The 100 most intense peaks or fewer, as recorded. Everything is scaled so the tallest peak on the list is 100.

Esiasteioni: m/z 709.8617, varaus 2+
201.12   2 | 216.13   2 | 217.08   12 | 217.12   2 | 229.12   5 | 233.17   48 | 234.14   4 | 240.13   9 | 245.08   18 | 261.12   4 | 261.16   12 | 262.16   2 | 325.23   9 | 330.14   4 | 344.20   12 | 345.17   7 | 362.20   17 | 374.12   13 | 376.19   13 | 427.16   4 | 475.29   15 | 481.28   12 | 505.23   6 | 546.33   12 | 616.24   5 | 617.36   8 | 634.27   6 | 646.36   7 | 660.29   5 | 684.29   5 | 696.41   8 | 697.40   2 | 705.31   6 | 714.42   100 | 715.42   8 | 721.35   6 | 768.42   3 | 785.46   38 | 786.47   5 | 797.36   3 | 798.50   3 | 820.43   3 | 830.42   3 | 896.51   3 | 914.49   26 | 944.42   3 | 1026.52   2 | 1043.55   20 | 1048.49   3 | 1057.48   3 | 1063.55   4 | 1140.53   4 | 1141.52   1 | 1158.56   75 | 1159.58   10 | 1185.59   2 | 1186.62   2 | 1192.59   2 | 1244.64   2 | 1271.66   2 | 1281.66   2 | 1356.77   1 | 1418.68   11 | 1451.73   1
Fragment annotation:
y2	234.14
y3	362.20
y4	475.29
y5	546.33
y6	617.36
y7	714.42
y8	785.46
y9	914.49
y10	1043.55
y11	1158.56
y12	1271.66
b2	261.16
b3	376.19
b4	505.23
b5	634.27
b6	705.31
b9	944.42
b11	1185.59
y3-H2O	344.20
y7-H2O	696.41
y7-NH3	697.40
y8-NH3	768.42
y10-NH3	1026.52
y11-H2O	1140.53
a2	233.17
DE-CO internal	217.08
APA internal	240.13
DE internal	245.08
DEE internal	374.12
PAAIQ internal	481.28
b2+i	262.16
y7+i	715.42
Ranking: {"FLDEEAPAAIQSK": "firm"}
Chemical formula: C63H99N15O22; Precursor mass error: -0.0 ppm; Cleavages seen: 11 of 12; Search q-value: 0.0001; Order not fixed by the main ion series: S12-K13

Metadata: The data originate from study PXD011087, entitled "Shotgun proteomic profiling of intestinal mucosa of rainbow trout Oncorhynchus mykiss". The sample was taken from Oncorhynchus mykiss. Conditions of this sample: material: posterior intestinal mucosa; treatment: Yersinia ruckeri biotype 1 (CSF007-82) bath exposure; time: 3 days post exposure; extract: FASP tryptic digest. The enzyme used for digestion was trypsin. MS/MS acquired on TripleTOF 5600.